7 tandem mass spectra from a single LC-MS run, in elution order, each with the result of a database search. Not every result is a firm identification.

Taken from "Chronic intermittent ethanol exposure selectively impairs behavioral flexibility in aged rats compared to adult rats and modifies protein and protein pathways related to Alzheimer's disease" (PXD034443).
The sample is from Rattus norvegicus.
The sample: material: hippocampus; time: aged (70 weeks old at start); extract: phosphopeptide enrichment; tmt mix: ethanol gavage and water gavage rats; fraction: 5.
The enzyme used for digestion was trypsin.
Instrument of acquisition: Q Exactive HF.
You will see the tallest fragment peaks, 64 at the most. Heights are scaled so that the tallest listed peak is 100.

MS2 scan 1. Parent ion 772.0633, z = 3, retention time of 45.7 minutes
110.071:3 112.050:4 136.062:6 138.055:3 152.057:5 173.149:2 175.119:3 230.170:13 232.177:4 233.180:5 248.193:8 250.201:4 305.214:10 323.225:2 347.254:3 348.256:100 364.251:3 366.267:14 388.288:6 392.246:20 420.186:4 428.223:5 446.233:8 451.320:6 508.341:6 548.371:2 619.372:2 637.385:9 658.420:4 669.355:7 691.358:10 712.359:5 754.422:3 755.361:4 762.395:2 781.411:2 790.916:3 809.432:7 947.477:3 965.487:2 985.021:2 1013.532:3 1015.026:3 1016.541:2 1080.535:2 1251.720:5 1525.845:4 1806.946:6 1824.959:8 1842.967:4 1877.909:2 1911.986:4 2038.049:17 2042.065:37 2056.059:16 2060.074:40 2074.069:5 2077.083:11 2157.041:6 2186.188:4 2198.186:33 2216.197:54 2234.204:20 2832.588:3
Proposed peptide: (tmtpro)-SPSDAGK(tmtpro)SS(ph)GDEGK(tmtpro) [low] / (tmtpro)-SPSDAGK(tmtpro)S(ph)SGDEGK(tmtpro) [very low]
Same sequence; the site is what is uncertain.
Annotated peaks (top candidate):
110.071 3 unassigned
112.050 4 unassigned
136.062 6 unassigned
138.055 3 unassigned
152.057 5 unassigned
173.149 2 unassigned
175.119 3 unassigned
230.170 13 unassigned
232.177 4 unassigned
233.180 5 unassigned
248.193 8 unassigned
250.201 4 unassigned
305.214 10 tag ion
323.225 2 unassigned
347.254 3 unassigned
348.256 100 unassigned
364.251 3 a1
366.267 14 unassigned
388.288 6 unassigned
392.246 20 b1
420.186 4 unassigned
428.223 5 unassigned
446.233 8 unassigned
451.320 6 y1
508.341 6 y2
548.371 2 unassigned
619.372 2 y3-H2O
637.385 9 y3
658.420 4 unassigned
669.355 7 unassigned
691.358 10 b4
712.359 5 unassigned
754.422 3 unassigned
755.361 4 unassigned
762.395 2 b5
781.411 2 unassigned
790.916 3 unassigned
809.432 7 y5
947.477 3 unassigned
965.487 2 y7-H3PO4
985.021 2 unassigned
1013.532 3 unassigned
1015.026 3 unassigned
1016.541 2 unassigned
1080.535 2 unassigned
1251.720 5 b7
1525.845 4 y10-H3PO4
1806.946 6 unassigned
1824.959 8 y13-H3PO4
1842.967 4 unassigned
1877.909 2 unassigned
1911.986 4 unassigned
2038.049 17 unassigned
2042.065 37 unassigned
2056.059 16 unassigned
2060.074 40 unassigned
2074.069 5 unassigned
2077.083 11 unassigned
2157.041 6 unassigned
2186.188 4 unassigned
2198.186 33 unassigned
2216.197 54 unassigned
2234.204 20 unassigned
2832.588 3 unassigned

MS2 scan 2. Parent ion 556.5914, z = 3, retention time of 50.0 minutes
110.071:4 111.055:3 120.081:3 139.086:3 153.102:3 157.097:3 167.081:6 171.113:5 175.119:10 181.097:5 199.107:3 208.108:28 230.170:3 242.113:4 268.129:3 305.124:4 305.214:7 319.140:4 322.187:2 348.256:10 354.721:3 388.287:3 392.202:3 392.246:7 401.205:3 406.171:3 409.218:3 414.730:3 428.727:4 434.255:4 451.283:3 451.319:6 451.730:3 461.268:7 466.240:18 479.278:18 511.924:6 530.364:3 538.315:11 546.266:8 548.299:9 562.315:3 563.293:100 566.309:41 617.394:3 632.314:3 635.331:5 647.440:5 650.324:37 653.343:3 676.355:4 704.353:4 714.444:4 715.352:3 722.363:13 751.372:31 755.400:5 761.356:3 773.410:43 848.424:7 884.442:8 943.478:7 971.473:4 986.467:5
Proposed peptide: (tmtpro)-SSSSS(ph)PTSPGSFR [fairly high]
Mass error: -0.0 ppm
Annotated peaks:
110.071 4 unassigned
111.055 3 unassigned
120.081 3 F immonium
139.086 3 unassigned
153.102 3 unassigned
157.097 3 unassigned
167.081 6 unassigned
171.113 5 int PT-CO
175.119 10 y1
181.097 5 int PT-H2O
199.107 3 int PT
208.108 28 unassigned
230.170 3 unassigned
242.113 4 int SPG
268.129 3 unassigned
305.124 4 unassigned
305.214 7 tag ion
319.140 4 unassigned
322.187 2 y2
348.256 10 unassigned
354.721 3 unassigned
388.287 3 unassigned
392.202 3 unassigned
392.246 7 b1
401.205 3 unassigned
406.171 3 unassigned
409.218 3 y3
414.730 3 unassigned
428.727 4 unassigned
434.255 4 unassigned
451.283 3 a2
451.319 6 unassigned
451.730 3 unassigned
461.268 7 b2-H2O
466.240 18 y4
479.278 18 b2
511.924 6 unassigned
530.364 3 unassigned
538.315 11 a3
546.266 8 y5-NH3
548.299 9 b3-H2O
562.315 3 unassigned
563.293 100 y5
566.309 41 b3
617.394 3 unassigned
632.314 3 y6-H2O
635.331 5 b4-H2O
647.440 5 unassigned
650.324 37 y6
653.343 3 b4
676.355 4 unassigned
704.353 4 unassigned
714.444 4 unassigned
715.352 3 unassigned
722.363 13 b5-H3PO4
751.372 31 y7
755.400 5 unassigned
761.356 3 unassigned
773.410 43 unassigned
848.424 7 y8
884.442 8 unassigned
943.478 7 unassigned
971.473 4 unassigned
986.467 5 unassigned

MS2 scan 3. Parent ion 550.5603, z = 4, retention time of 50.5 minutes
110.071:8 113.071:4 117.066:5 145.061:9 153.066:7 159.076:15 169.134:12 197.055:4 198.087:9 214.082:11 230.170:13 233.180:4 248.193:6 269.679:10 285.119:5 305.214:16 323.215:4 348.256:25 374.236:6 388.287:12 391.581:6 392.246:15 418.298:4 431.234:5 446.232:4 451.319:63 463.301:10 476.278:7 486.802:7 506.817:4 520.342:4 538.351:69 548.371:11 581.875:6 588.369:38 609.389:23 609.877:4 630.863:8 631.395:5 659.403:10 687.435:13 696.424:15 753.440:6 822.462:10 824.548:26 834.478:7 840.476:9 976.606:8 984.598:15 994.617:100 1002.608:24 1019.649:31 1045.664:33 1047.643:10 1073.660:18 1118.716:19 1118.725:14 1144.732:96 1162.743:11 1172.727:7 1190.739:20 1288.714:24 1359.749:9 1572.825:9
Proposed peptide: (tmtpro)-SK(tmtpro)TS(ph)PVASGSASK(tmtpro) [fairly high]
Mass error: -0.4 ppm
Annotated peaks:
110.071 8 unassigned
113.071 4 unassigned
117.066 5 int SG-CO
145.061 9 int SG
153.066 7 unassigned
159.076 15 int AS
169.134 12 unassigned
197.055 4 unassigned
198.087 9 unassigned
214.082 11 unassigned
230.170 13 unassigned
233.180 4 unassigned
248.193 6 unassigned
269.679 10 y2^2+
285.119 5 unassigned
305.214 16 tag ion
323.215 4 unassigned
348.256 25 unassigned
374.236 6 unassigned
388.287 12 unassigned
391.581 6 unassigned
392.246 15 b1
418.298 4 unassigned
431.234 5 unassigned
446.232 4 unassigned
451.319 63 y1
463.301 10 b3^2+
476.278 7 unassigned
486.802 7 unassigned
506.817 4 unassigned
520.342 4 y2-H2O
538.351 69 y2
548.371 11 unassigned
581.875 6 unassigned
588.369 38 unassigned
609.389 23 y3
609.877 4 unassigned
630.863 8 unassigned
631.395 5 b7-H3PO4^2+
659.403 10 unassigned
687.435 13 unassigned
696.424 15 y4
753.440 6 y5
822.462 10 y6-H2O
824.548 26 b2
834.478 7 unassigned
840.476 9 y6
976.606 8 unassigned
984.598 15 unassigned
994.617 100 b4-H3PO4
1002.608 24 unassigned
1019.649 31 unassigned
1045.664 33 unassigned
1047.643 10 unassigned
1073.660 18 unassigned
1118.716 19 unassigned
1118.725 14 unassigned
1144.732 96 unassigned
1162.743 11 unassigned
1172.727 7 unassigned
1190.739 20 b6-H3PO4
1288.714 24 b6
1359.749 9 b7
1572.825 9 b10-H2O

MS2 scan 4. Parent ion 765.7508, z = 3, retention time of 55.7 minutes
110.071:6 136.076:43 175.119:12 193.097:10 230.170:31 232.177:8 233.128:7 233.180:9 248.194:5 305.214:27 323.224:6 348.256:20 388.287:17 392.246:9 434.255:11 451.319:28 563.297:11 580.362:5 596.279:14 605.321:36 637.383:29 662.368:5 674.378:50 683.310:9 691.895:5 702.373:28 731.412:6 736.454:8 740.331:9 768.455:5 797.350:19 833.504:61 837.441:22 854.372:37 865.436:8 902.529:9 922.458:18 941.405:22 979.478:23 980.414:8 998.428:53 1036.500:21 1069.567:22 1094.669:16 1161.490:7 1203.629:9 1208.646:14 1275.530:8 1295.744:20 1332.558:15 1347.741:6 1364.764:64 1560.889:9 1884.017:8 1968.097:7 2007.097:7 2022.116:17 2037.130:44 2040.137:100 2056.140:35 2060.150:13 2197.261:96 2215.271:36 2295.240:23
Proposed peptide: (tmtpro)-EEVK(tmtpro)SNS(ph)PVGEK(tmtpro) [high]
Mass error: -1.5 ppm
Annotated peaks:
110.071 6 unassigned
136.076 43 unassigned
175.119 12 unassigned
193.097 10 unassigned
230.170 31 unassigned
232.177 8 unassigned
233.128 7 unassigned
233.180 9 unassigned
248.194 5 unassigned
305.214 27 tag ion
323.224 6 unassigned
348.256 20 unassigned
388.287 17 unassigned
392.246 9 unassigned
434.255 11 b1
451.319 28 y1
563.297 11 b2
580.362 5 y2
596.279 14 unassigned
605.321 36 unassigned
637.383 29 y3
662.368 5 b3
674.378 50 unassigned
683.310 9 unassigned
691.895 5 unassigned
702.373 28 unassigned
731.412 6 b8-H3PO4^2+
736.454 8 y4
740.331 9 unassigned
768.455 5 y9-H3PO4^2+
797.350 19 unassigned
833.504 61 y5
837.441 22 unassigned
854.372 37 unassigned
865.436 8 unassigned
902.529 9 y6-H3PO4
922.458 18 unassigned
941.405 22 unassigned
979.478 23 unassigned
980.414 8 unassigned
998.428 53 unassigned
1036.500 21 unassigned
1069.567 22 unassigned
1094.669 16 b4
1161.490 7 unassigned
1203.629 9 unassigned
1208.646 14 unassigned
1275.530 8 unassigned
1295.744 20 b6
1332.558 15 unassigned
1347.741 6 unassigned
1364.764 64 b7-H3PO4
1560.889 9 b9-H3PO4
1884.017 8 unassigned
1968.097 7 unassigned
2007.097 7 unassigned
2022.116 17 unassigned
2037.130 44 unassigned
2040.137 100 unassigned
2056.140 35 unassigned
2060.150 13 unassigned
2197.261 96 unassigned
2215.271 36 unassigned
2295.240 23 p

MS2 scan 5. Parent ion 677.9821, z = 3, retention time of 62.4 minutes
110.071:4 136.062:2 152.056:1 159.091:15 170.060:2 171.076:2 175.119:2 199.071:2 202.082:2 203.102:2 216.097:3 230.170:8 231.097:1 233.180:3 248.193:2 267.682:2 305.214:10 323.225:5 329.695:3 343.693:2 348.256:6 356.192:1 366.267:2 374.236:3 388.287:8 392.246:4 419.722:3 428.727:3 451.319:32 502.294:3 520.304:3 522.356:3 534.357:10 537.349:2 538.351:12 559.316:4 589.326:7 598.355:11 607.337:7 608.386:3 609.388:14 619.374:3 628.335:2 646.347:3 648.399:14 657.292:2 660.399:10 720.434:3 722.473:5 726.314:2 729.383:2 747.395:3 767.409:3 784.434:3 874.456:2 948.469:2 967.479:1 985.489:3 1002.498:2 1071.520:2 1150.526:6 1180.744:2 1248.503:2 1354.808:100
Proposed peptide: (tmtpro)-S(ph)QGSTSNSDWM(ox)K(tmtpro) [low] / (tmtpro)-SQGS(ph)TSNSDWM(ox)K(tmtpro) [very low]
Same sequence; the site is what is uncertain.
Annotated peaks (top candidate):
110.071 4 unassigned
136.062 2 unassigned
152.056 1 unassigned
159.091 15 W immonium
170.060 2 unassigned
171.076 2 unassigned
175.119 2 unassigned
199.071 2 unassigned
202.082 2 unassigned
203.102 2 unassigned
216.097 3 unassigned
230.170 8 unassigned
231.097 1 unassigned
233.180 3 unassigned
248.193 2 unassigned
267.682 2 unassigned
305.214 10 tag ion
323.225 5 unassigned
329.695 3 unassigned
343.693 2 unassigned
348.256 6 unassigned
356.192 1 unassigned
366.267 2 unassigned
374.236 3 unassigned
388.287 8 unassigned
392.246 4 unassigned
419.722 3 unassigned
428.727 3 unassigned
451.319 32 y1
502.294 3 b2-H3PO4
520.304 3 unassigned
522.356 3 unassigned
534.357 10 y2-CH4SO
537.349 2 unassigned
538.351 12 unassigned
559.316 4 b3-H3PO4
589.326 7 unassigned
598.355 11 y2
607.337 7 unassigned
608.386 3 unassigned
609.388 14 unassigned
619.374 3 unassigned
628.335 2 unassigned
646.347 3 b4-H3PO4
648.399 14 unassigned
657.292 2 b3
660.399 10 unassigned
720.434 3 y3-CH4SO
722.473 5 unassigned
726.314 2 b4-H2O
729.383 2 unassigned
747.395 3 b5-H3PO4
767.409 3 y3-NH3
784.434 3 y3
874.456 2 unassigned
948.469 2 b7-H3PO4
967.479 1 unassigned
985.489 3 unassigned
1002.498 2 unassigned
1071.520 2 unassigned
1150.526 6 b9-H3PO4
1180.744 2 unassigned
1248.503 2 b9
1354.808 100 unassigned

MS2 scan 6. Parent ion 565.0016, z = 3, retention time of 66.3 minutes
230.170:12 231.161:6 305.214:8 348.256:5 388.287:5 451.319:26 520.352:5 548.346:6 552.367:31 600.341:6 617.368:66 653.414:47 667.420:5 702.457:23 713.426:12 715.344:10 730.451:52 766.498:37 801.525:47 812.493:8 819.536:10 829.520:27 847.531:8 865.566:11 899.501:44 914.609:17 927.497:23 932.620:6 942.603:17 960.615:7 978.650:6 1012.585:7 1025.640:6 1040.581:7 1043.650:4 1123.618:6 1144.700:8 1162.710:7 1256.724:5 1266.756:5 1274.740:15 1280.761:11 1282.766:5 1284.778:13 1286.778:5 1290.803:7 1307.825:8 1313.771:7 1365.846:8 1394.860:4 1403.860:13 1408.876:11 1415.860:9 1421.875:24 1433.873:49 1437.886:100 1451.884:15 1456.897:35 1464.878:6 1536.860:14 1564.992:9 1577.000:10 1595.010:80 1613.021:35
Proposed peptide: (tmtpro)-RSS(ph)LVITTK(tmtpro) [fairly high]
Mass error: -0.1 ppm
Annotated peaks:
230.170 12 unassigned
231.161 6 b1^2+
305.214 8 tag ion
348.256 5 unassigned
388.287 5 unassigned
451.319 26 y1
520.352 5 a2
548.346 6 b2
552.367 31 y2
600.341 6 unassigned
617.368 66 b3-H3PO4
653.414 47 y3
667.420 5 unassigned
702.457 23 unassigned
713.426 12 unassigned
715.344 10 b3
730.451 52 b4-H3PO4
766.498 37 y4
801.525 47 unassigned
812.493 8 unassigned
819.536 10 unassigned
829.520 27 b5-H3PO4
847.531 8 unassigned
865.566 11 y5
899.501 44 a5
914.609 17 unassigned
927.497 23 b5
932.620 6 unassigned
942.603 17 b6-H3PO4
960.615 7 unassigned
978.650 6 y6
1012.585 7 a6
1025.640 6 unassigned
1040.581 7 b6
1043.650 4 b7-H3PO4
1123.618 6 b7-H2O
1144.700 8 b8-H3PO4
1162.710 7 unassigned
1256.724 5 unassigned
1266.756 5 unassigned
1274.740 15 unassigned
1280.761 11 unassigned
1282.766 5 unassigned
1284.778 13 unassigned
1286.778 5 unassigned
1290.803 7 unassigned
1307.825 8 unassigned
1313.771 7 unassigned
1365.846 8 unassigned
1394.860 4 unassigned
1403.860 13 unassigned
1408.876 11 unassigned
1415.860 9 unassigned
1421.875 24 unassigned
1433.873 49 unassigned
1437.886 100 unassigned
1451.884 15 unassigned
1456.897 35 unassigned
1464.878 6 unassigned
1536.860 14 unassigned
1564.992 9 unassigned
1577.000 10 unassigned
1595.010 80 unassigned
1613.021 35 unassigned

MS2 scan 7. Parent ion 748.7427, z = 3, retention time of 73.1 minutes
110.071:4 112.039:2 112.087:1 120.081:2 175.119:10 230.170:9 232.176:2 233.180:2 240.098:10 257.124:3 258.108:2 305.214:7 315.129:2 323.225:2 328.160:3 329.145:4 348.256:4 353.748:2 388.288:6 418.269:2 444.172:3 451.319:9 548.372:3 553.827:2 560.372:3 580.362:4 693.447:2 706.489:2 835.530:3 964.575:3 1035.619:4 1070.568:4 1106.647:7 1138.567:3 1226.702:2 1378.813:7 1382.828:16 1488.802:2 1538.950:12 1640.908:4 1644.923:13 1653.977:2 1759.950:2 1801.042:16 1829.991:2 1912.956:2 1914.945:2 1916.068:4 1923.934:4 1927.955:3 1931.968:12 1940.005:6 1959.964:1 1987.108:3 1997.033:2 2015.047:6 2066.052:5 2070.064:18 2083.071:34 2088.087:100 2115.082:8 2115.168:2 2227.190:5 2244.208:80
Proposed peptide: (ac)-SQADFDK(tmtpro)AAEEVK(tmtpro)R [high]
Mass error: +0.9 ppm
Annotated peaks:
110.071 4 unassigned
112.039 2 unassigned
112.087 1 R-NH3 immonium
120.081 2 F immonium
175.119 10 y1
230.170 9 unassigned
232.176 2 unassigned
233.180 2 unassigned
240.098 10 b2-H2O
257.124 3 unassigned
258.108 2 b2
305.214 7 tag ion
315.129 2 int QAD
323.225 2 unassigned
328.160 3 unassigned
329.145 4 b3
348.256 4 unassigned
353.748 2 y3^2+
388.288 6 unassigned
418.269 2 y4^2+
444.172 3 b4
451.319 9 unassigned
548.372 3 unassigned
553.827 2 y7^2+
560.372 3 unassigned
580.362 4 unassigned
693.447 2 unassigned
706.489 2 y3
835.530 3 y4
964.575 3 y5
1035.619 4 y6
1070.568 4 unassigned
1106.647 7 y7
1138.567 3 b7
1226.702 2 unassigned
1378.813 7 unassigned
1382.828 16 unassigned
1488.802 2 unassigned
1538.950 12 y8
1640.908 4 unassigned
1644.923 13 unassigned
1653.977 2 y9
1759.950 2 unassigned
1801.042 16 y10
1829.991 2 unassigned
1912.956 2 unassigned
1914.945 2 unassigned
1916.068 4 y11
1923.934 4 unassigned
1927.955 3 unassigned
1931.968 12 unassigned
1940.005 6 unassigned
1959.964 1 unassigned
1987.108 3 y12
1997.033 2 unassigned
2015.047 6 unassigned
2066.052 5 unassigned
2070.064 18 unassigned
2083.071 34 unassigned
2088.087 100 unassigned
2115.082 8 unassigned
2115.168 2 y13
2227.190 5 unassigned
2244.208 80 p